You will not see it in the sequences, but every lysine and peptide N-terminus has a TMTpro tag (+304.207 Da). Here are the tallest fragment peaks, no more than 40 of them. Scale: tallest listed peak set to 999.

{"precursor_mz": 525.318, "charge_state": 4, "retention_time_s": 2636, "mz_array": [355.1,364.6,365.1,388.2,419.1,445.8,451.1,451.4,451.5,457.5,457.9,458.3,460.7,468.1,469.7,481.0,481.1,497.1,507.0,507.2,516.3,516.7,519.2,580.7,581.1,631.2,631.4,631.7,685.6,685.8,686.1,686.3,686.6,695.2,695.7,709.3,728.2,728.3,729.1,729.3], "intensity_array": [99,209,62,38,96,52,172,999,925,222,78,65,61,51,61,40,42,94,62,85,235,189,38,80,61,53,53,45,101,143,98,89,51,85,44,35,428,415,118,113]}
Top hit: YIQQTKPLTLER, 95%
Elemental formula: C83[13C]14H162N20[15N]4O26
Backbone bonds with an ion: 3 of 11
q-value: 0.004
Source protein: Cleavage and polyadenylation specificity factor subunit 5 (NUDT21, O43809)
Location: 24-35
Protein's organism: Homo sapiens
Neutral mass: 2097.243 Da
Stretches of unproven order: I2-T5, P7-R12
Annotation: y6 at 728.2 | y6^2 at 364.6 | y7^2 +K at 580.7 | b1 +Y at 468.1 | b6^2 at 685.8

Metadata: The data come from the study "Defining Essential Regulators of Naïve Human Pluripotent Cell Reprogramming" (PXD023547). The material is from Homo sapiens. Protein cleavage by trypsin. Acquisition details: instrument Orbitrap Fusion Lumos, fragmentation CID. Fragments were measured at unit resolution, so match them within 0.5 m/z.